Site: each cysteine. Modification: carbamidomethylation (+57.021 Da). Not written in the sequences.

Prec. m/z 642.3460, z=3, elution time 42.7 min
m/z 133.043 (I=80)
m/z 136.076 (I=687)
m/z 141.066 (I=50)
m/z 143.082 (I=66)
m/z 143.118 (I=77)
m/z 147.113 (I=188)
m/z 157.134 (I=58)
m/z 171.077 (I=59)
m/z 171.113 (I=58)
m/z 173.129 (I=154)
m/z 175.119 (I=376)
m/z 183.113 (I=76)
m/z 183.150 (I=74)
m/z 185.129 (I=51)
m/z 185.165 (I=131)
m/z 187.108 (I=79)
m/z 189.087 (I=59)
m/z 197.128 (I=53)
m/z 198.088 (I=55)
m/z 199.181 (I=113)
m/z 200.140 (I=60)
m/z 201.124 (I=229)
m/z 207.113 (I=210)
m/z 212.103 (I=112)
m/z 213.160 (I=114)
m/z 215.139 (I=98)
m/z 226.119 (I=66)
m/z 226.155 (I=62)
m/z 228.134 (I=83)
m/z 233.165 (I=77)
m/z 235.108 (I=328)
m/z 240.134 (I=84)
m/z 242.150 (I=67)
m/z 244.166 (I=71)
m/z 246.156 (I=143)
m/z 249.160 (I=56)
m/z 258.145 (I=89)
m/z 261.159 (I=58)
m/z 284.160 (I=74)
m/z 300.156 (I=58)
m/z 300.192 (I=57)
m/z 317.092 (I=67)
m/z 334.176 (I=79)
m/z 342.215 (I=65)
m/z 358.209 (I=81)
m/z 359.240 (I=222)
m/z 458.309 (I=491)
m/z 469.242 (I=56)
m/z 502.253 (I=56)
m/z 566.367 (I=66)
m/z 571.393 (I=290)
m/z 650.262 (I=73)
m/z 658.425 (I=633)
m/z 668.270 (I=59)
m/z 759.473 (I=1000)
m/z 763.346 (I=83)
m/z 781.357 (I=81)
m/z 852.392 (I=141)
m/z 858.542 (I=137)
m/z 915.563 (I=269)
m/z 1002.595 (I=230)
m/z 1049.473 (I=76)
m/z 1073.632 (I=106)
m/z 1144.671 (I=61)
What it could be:
- YAVCSSIAASGVTSLVLAR	99%
Theoretical neutral mass: 1924.0088 Da; Mass error: +3.8 ppm; Backbone bonds with an ion: 15 of 18; Protein: Large ribosomal subunit protein uL4 (PF3D7_0507100, Q8I431); Residues: 122-140; Neutral mass: 1924.016 Da; Residues whose order the peaks leave open: Y1-A2, C4-S6
Annotation:
m/z 133.043 (I=80) "Imm-C(cam)"
m/z 136.076 (I=687) "Imm-Y"
m/z 141.066 (I=50) "?"
m/z 143.082 (I=66) "int AA"
m/z 143.118 (I=77) "int AV-CO"
m/z 147.113 (I=188) "?"
m/z 157.134 (I=58) "int IA-CO"
m/z 171.077 (I=59) "int TS-H2O"
m/z 171.113 (I=58) "int AV"
m/z 173.129 (I=154) "int SI-CO"
m/z 175.119 (I=376) "y1"
m/z 183.113 (I=76) "int SI-H2O"
m/z 183.150 (I=74) "?"
m/z 185.129 (I=51) "int IA"
m/z 185.165 (I=131) "int LV-CO"
m/z 187.108 (I=79) "?"
m/z 189.087 (I=59) "int TS"
m/z 197.128 (I=53) "?"
m/z 198.088 (I=55) "?"
m/z 199.181 (I=113) "?"
m/z 200.140 (I=60) "?"
m/z 201.124 (I=229) "int SI"
m/z 207.113 (I=210) "a2"
m/z 212.103 (I=112) "?"
m/z 213.160 (I=114) "int LV"
m/z 215.139 (I=98) "?"
m/z 226.119 (I=66) "?"
m/z 226.155 (I=62) "?"
m/z 228.134 (I=83) "?"
m/z 233.165 (I=77) "?"
m/z 235.108 (I=328) "b2"
m/z 240.134 (I=84) "int GVT-H2O"
m/z 242.150 (I=67) "?"
m/z 244.166 (I=71) "?"
m/z 246.156 (I=143) "y2"
m/z 249.160 (I=56) "?"
m/z 258.145 (I=89) "int GVT"
m/z 261.159 (I=58) "?"
m/z 284.160 (I=74) "?"
m/z 300.156 (I=58) "?"
m/z 300.192 (I=57) "int SLV"
m/z 317.092 (I=67) "?"
m/z 334.176 (I=79) "b3"
m/z 342.215 (I=65) "y3-NH3"
m/z 358.209 (I=81) "?"
m/z 359.240 (I=222) "y3"
m/z 458.309 (I=491) "y4"
m/z 469.242 (I=56) "?"
m/z 502.253 (I=56) "?"
m/z 566.367 (I=66) "?"
m/z 571.393 (I=290) "y5"
m/z 650.262 (I=73) "b6-H2O"
m/z 658.425 (I=633) "y6"
m/z 668.270 (I=59) "b6"
m/z 759.473 (I=1000) "y7"
m/z 763.346 (I=83) "b7-H2O"
m/z 781.357 (I=81) "b7"
m/z 852.392 (I=141) "b8"
m/z 858.542 (I=137) "y8"
m/z 915.563 (I=269) "y9"
m/z 1002.595 (I=230) "y10"
m/z 1049.473 (I=76) "b11-H2O"
m/z 1073.632 (I=106) "y11"
m/z 1144.671 (I=61) "y12"

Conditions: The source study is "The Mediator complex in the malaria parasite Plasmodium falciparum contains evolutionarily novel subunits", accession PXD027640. The sample analysed here came from Plasmodium falciparum 3D7. The study asks whether Plasmodium falciparum has a Mediator complex. It identifies interaction partners of the conserved Mediator subunit PfMed31 by co-immunoprecipitation of HA-tagged PfMed31 from parasites, followed by mass spectrometry. Only one pull-down run is deposited. enzyme=trypsin. The peptides were measured on Q Exactive.